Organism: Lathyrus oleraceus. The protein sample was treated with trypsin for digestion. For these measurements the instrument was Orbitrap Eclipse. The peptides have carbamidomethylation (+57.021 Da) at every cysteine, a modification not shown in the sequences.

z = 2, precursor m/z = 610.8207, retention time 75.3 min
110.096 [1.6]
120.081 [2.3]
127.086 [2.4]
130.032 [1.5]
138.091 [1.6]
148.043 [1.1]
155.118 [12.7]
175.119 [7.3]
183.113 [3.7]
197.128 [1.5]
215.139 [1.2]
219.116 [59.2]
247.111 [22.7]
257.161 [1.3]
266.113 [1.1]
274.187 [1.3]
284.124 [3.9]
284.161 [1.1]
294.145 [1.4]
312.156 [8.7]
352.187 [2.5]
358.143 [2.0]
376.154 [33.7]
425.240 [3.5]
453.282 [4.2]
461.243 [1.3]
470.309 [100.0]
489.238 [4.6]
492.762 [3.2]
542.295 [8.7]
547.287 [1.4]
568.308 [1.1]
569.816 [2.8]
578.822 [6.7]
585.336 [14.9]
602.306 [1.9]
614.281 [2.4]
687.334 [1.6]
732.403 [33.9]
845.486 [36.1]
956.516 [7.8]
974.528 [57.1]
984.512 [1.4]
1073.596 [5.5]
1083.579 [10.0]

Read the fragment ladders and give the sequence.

The precursor m/z of 610.8207 at charge 2+ translates to a neutral mass of 1219.627 Da.

Reading from the C-terminal end, the y series starts at water plus a proton (19.018):
y1 175.119: +156.101 = R
y2 274.187: +99.068 = V
y4 470.309: +196.122 = a gap consistent with P + V
y5 585.336: +115.027 = D
y6 732.403: +147.067 = F
y7 845.486: +113.083 = L/I
y8 974.528: +129.042 = E
y9 1073.596: +99.068 = V
Going from the last y ion to the whole peptide (MH+): 147.04 = M(+15.99)

Here is the b series, read from the N-terminus and starting from a proton (1.007):
b2 247.111: +246.104 = a gap consistent with M(+15.99) + V
b3 376.154: +129.043 = E
b4 489.238: +113.084 = L/I

The steps fix M(+15.99)VELFD<196.122>VR, where a mass stands for residues that they leave open. L stands for leucine or isoleucine, which have the same mass.

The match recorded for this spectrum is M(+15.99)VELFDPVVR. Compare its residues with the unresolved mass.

196.122 = PV (calculated 196.121)
Its calculated mass is 1219.627 Da, and the precursor gives 1219.627.

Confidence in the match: firm, 99%
Fragment assignments:
  120.08 imm(F)
  175.12 y1
  183.11 b2-CH4SO
  197.13 internal PV
  219.12 a2
  247.11 b2
  257.16 y2-NH3
  274.19 y2
  312.16 b3-CH4SO
  358.14 b3-H2O
  376.15 b3
  425.24 b4-CH4SO
  453.28 y4-NH3
  461.24 a4
  470.31 y4
  489.24 b4
  568.31 y5-NH3
  578.82 p-CH4SO²⁺
  585.34 y5
  602.31 p-NH3²⁺
  687.33 b6-CH4SO
  732.40 y6
  845.49 y7
  956.52 y8-H2O
  974.53 y8
  1073.60 y9